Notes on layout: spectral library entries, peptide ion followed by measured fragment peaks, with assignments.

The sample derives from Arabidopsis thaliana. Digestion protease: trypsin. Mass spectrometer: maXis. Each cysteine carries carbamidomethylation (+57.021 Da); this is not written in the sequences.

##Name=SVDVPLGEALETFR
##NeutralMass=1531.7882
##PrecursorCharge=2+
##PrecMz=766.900
227.100 -> 7
243.136 -> 4 (int(LE))
302.134 -> 28 (b3)
331.662 -> 4
342.163 -> 4
357.177 -> 5
372.154 -> 4
373.206 -> 14 (a4)
397.208 -> 4 (int(PLGE))
399.166 -> 7
401.203 -> 6 (b4)
452.250 -> 6
458.176 -> 4
465.245 -> 4
474.265 -> 4
527.273 -> 4
566.803 -> 28 (y10++)
573.338 -> 5
578.293 -> 4
604.277 -> 4
617.310 -> 4
665.366 -> 5 (y5)
667.351 -> 4
678.882 -> 9
682.827 -> 4
690.279 -> 4
691.426 -> 4
698.421 -> 7
702.380 -> 5
709.306 -> 5
736.398 -> 8 (y6)
747.373 -> 4
755.873 -> 4
758.928 -> 5
759.346 -> 5
760.424 -> 4
763.412 -> 5
770.368 -> 4
777.407 -> 4
814.482 -> 4
822.378 -> 6
827.539 -> 8
833.441 -> 4
850.449 -> 4
861.493 -> 4
863.497 -> 6
871.497 -> 22
903.446 -> 7
918.468 -> 4
922.463 -> 22 (y8)
923.491 -> 5
932.446 -> 5
976.495 -> 6
997.483 -> 5
1000.546 -> 14
1035.545 -> 6 (y9)
1074.582 -> 6
1096.531 -> 12
1113.613 -> 5
1118.563 -> 4
1132.599 -> 100 (y10)
1211.560 -> 5
1214.676 -> 4
1346.696 -> 7 (y12)
END
Match confidence: 0.99

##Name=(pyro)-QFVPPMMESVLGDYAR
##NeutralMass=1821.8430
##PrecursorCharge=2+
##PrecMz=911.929
227.105 -> 3
290.088 -> 3
294.655 -> 3
326.158 -> 3
355.163 -> 7
357.138 -> 2
371.193 -> 3
385.133 -> 3
393.133 -> 3
453.181 -> 2
457.199 -> 4
471.278 -> 3
480.284 -> 5
520.254 -> 3
532.212 -> 4
532.237 -> 4
579.351 -> 6
582.268 -> 8
586.232 -> 7 (int(PPMME))
607.319 -> 3
611.303 -> 3
630.330 -> 3
633.285 -> 3
650.267 -> 3
683.316 -> 4 (b6)
691.319 -> 4
694.356 -> 4 (y6)
696.306 -> 2
724.848 -> 3
729.263 -> 3
733.342 -> 100 (y13++)
733.756 -> 2
735.343 -> 8
737.352 -> 2
738.385 -> 4
754.328 -> 5
768.416 -> 7
782.881 -> 5 (y14++)
788.862 -> 6
790.416 -> 5
793.418 -> 8 (y7)
805.360 -> 3
806.870 -> 3
814.364 -> 3 (b7)
826.467 -> 4
828.357 -> 3
838.443 -> 3
880.458 -> 8 (y8)
899.445 -> 4
903.007 -> 4
904.434 -> 3
910.044 -> 5
922.468 -> 2
968.497 -> 4
1009.492 -> 5 (y9)
1051.552 -> 3
1058.547 -> 4
1068.566 -> 4
1069.582 -> 4
1140.543 -> 5 (y10)
1141.529 -> 4
1157.861 -> 4
1368.626 -> 5 (y12)
1465.677 -> 5 (y13)
END
Match confidence: 0.99

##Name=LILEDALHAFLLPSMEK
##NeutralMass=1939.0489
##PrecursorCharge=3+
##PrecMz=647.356
199.186 -> 8
227.176 -> 16 (b2)
237.121 -> 6
307.643 -> 6
315.699 -> 6
342.132 -> 23
355.219 -> 6
358.158 -> 7
358.174 -> 7
360.139 -> 8
410.214 -> 5
411.188 -> 9
417.206 -> 6
425.233 -> 8
429.197 -> 12 (int(LEDA))
429.211 -> 6
445.172 -> 11 (int(PSME))
448.207 -> 6
462.202 -> 7
480.248 -> 8
510.880 -> 6
537.265 -> 9
541.216 -> 8
566.310 -> 6 (b5-H2O)
578.939 -> 13
582.344 -> 7
586.818 -> 7 (y10++)
588.307 -> 10
591.282 -> 72 (y5)
596.948 -> 6
597.274 -> 6
613.271 -> 6
621.352 -> 9
639.337 -> 8
640.273 -> 8
645.343 -> 9
649.879 -> 12
704.368 -> 23 (y6)
728.453 -> 8
734.441 -> 10
750.378 -> 10
783.380 -> 6
800.906 -> 33 (y14++)
806.459 -> 5
807.390 -> 6
818.433 -> 7
819.469 -> 33
835.887 -> 9
857.449 -> 100 (y15++)
882.487 -> 8
884.474 -> 7
898.456 -> 8
913.980 -> 9 (y16++)
934.531 -> 6
964.516 -> 14 (y8)
976.551 -> 6 (b9)
1010.522 -> 6
1011.525 -> 7
1035.548 -> 16 (y9)
1123.608 -> 10 (b10)
1136.574 -> 6
1172.609 -> 7 (y10)
1173.606 -> 9 (y10 iso1)
1285.698 -> 7 (y11)
END
Match confidence: 0.99

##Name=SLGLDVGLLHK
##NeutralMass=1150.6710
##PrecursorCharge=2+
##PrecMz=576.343
211.107 -> 11
213.157 -> 15
231.113 -> 19
235.136 -> 10
240.136 -> 11 (b3-H2O)
243.140 -> 18
247.142 -> 40
251.152 -> 14
258.125 -> 12
258.143 -> 29 (b3)
266.159 -> 20 (y2-H2O)
271.179 -> 10
276.155 -> 17
284.172 -> 45 (y2)
286.138 -> 17
289.122 -> 10
298.141 -> 11
311.168 -> 11
326.171 -> 13
330.177 -> 14
332.109 -> 10
333.175 -> 100
339.166 -> 85
357.185 -> 29
375.202 -> 18
385.208 -> 24
397.258 -> 18 (y3)
402.213 -> 17
414.228 -> 12
419.240 -> 26
432.246 -> 79
452.256 -> 13
469.269 -> 21
471.261 -> 21
488.321 -> 12
498.290 -> 15
513.349 -> 12
532.319 -> 12
545.330 -> 67
546.284 -> 12
567.360 -> 19 (y5)
574.290 -> 18
574.339 -> 37
617.361 -> 18
626.332 -> 12
644.394 -> 36
647.367 -> 32
666.431 -> 30 (y6)
671.316 -> 10
730.443 -> 11
781.457 -> 34 (y7)
791.468 -> 47
798.422 -> 11
802.461 -> 15
804.459 -> 39
817.441 -> 12
817.478 -> 12
902.498 -> 28
919.515 -> 12
922.503 -> 13
932.501 -> 17
933.506 -> 25
951.562 -> 63 (y9)
1034.558 -> 12
END
Match confidence: 0.99